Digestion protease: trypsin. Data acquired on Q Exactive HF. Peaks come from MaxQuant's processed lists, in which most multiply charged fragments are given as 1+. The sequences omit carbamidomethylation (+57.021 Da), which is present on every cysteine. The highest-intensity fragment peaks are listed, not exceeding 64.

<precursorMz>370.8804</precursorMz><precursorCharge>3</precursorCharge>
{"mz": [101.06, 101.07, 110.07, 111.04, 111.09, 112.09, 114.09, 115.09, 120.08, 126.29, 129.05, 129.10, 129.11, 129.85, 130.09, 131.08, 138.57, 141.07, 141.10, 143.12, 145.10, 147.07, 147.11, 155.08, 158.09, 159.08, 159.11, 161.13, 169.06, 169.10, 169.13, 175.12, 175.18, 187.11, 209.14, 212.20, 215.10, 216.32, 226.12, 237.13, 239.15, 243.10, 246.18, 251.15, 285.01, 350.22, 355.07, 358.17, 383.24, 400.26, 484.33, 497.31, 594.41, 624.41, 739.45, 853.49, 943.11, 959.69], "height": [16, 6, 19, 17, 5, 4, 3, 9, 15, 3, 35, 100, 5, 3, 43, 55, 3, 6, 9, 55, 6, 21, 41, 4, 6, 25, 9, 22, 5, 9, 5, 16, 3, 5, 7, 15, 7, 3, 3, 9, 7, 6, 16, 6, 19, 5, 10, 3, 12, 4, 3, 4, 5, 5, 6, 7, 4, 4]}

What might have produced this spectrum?
VSANDKIHVK 99%

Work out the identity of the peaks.
129.10 = y_1-H2O; 130.09 = y_1-NH3; 147.11 = y_1; 110.07 = imm H; 246.18 = y_2; 383.24 = y_3; 159.11 = a_2; 169.10 = b_2-H2O; 853.49 = y_7; 739.45 = y_6; 187.11 = b_2; 624.41 = y_5; 358.17 = internal-NDK